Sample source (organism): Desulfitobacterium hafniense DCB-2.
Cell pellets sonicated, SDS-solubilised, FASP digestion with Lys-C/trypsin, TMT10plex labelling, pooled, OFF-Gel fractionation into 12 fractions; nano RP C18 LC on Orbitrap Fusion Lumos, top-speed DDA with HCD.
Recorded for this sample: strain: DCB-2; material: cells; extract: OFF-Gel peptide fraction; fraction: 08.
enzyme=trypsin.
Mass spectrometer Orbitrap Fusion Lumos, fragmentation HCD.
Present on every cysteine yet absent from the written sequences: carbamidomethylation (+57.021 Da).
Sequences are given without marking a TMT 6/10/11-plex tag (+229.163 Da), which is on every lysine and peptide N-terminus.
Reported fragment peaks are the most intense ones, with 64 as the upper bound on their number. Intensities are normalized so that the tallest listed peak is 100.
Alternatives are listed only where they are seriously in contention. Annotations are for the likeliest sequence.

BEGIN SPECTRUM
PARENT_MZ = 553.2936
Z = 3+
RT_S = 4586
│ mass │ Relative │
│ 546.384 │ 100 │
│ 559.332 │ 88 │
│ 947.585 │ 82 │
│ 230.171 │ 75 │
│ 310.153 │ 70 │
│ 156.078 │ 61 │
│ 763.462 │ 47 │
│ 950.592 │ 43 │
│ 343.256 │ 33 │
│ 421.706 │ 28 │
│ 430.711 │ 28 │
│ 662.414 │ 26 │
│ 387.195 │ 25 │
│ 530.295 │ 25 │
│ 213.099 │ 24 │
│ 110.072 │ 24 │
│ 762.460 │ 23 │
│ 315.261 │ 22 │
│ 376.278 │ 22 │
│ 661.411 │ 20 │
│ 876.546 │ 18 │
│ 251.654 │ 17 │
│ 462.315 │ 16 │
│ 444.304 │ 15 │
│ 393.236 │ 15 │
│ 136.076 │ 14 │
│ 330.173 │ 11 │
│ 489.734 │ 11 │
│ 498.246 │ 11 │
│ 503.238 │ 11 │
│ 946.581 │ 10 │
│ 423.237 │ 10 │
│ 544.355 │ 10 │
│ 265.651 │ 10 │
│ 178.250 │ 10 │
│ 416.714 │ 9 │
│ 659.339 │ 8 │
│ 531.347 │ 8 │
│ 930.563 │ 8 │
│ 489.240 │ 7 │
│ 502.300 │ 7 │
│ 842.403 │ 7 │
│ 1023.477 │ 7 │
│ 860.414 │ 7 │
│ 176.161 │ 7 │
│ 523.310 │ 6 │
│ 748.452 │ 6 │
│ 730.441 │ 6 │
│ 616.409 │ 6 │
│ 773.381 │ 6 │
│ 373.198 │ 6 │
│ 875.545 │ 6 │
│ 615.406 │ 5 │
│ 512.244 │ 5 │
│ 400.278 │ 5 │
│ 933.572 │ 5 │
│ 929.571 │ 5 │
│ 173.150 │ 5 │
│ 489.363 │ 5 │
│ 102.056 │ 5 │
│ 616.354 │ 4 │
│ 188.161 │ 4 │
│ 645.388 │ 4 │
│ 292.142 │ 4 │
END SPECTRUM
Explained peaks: y1 156.078, y2 213.099, y3 310.153, y4 423.237, b1 393.236, b2 530.295, b2(2+) 265.651, b3 659.339, b3(2+) 330.173, b4 773.381, b4(2+) 387.195, b5 860.414, b5(2+) 430.711, b6 1023.477, b6(2+) 512.244, y3-H2O 292.142, b5-H2O 842.403, b5-H2O(2+) 421.706, b6-H2O(2+) 503.238, a2 502.300, immonium E 102.056, immonium H 110.072, immonium Y 136.076, whole tag 230.171
Match: YHENSYIVIPGH
Confidence: 99%
Chemical formula: C74[13C]4H113N18[15N]O21
Monoisotopic mass: 1656.8463 Da
Precursor error: +7.6 ppm
Intensity explained: 40%
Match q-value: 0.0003
Protein match: REase associating with pPIWI RE domain-containing protein (Dhaf_0645, B8FVS4)
Location: 300-311
Neutral mass: 1656.859 Da
Stretches of unproven order: I7-V8